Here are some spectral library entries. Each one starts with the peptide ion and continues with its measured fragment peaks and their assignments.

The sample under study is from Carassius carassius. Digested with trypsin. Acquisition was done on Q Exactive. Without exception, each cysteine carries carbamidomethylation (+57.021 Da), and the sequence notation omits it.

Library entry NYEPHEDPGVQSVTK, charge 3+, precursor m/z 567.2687
162.584,3.7
162.595,5.9
175.119,5.9
191.082,4.0
233.091,5.6
235.119,19.2 = internal PH
242.079,3.1
246.519,3.5
248.159,16.4 = y(2)
250.118,35.2 = a(2)
261.087,4.5 = b(2)-17
278.113,6.6 = b(2)
304.162,3.9
382.134,5.2 = internal HED
408.736,1.7
418.742,6.3
418.792,7.7
420.766,5.1
434.260,17.3 = y(4)
435.205,4.6
467.116,5.3
479.188,23.3 = internal PHED
496.240,6.2
524.252,5.9
533.940,6.3
544.312,6.3 = y(5)-18
562.320,24.7 = y(5)
590.222,9.0
593.237,5.8
608.212,7.0
609.032,5.6
649.284,6.2
650.308,8.6
650.413,9.6
674.591,6.1
692.303,6.6
703.340,4.6 = y(13)-17^2
718.411,9.4 = y(7)
815.465,77.4 = y(8)
858.325,6.4
928.468,6.4
1059.542,23.0 = y(10)
1196.597,54.4 = y(11)
1293.634,100.0 = y(12)
1404.668,21.9 = y(13)-18
Estimated confidence: 0.99

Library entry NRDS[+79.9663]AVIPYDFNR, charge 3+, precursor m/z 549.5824
152.241,1.4
156.948,1.4
162.567,4.2
163.041,1.4
167.055,1.6
175.118,2.1 = y(1)
221.083,2.3
225.042,2.4
229.975,2.1
233.128,3.8
239.095,5.0
251.640,2.0
255.341,2.4
271.116,5.7
272.133,2.7 = y(2)-17
298.772,2.4
299.161,2.6
301.225,2.3
339.973,2.4
376.588,2.3
386.180,2.7 = b(3)
406.190,20.9 = y(6)^2
418.797,4.0
420.729,2.7
436.231,12.1 = y(3)
498.235,3.1
526.238,15.6 = b(5)-98
546.991,4.4
551.258,19.9 = y(4)
597.307,6.2
625.303,14.4 = b(6)-98
650.299,11.6
650.526,4.0
681.118,3.1
695.288,16.9 = a(6)
714.322,30.4 = y(5)
723.279,59.2 = b(6)
738.390,11.1 = b(7)-98
764.693,4.1
808.366,5.4 = a(7)
811.373,100.0 = y(6)
818.204,4.6
818.804,3.9
836.360,4.8 = b(7)
907.838,3.9
1060.676,4.3
1363.709,5.1
Estimated confidence: 0.99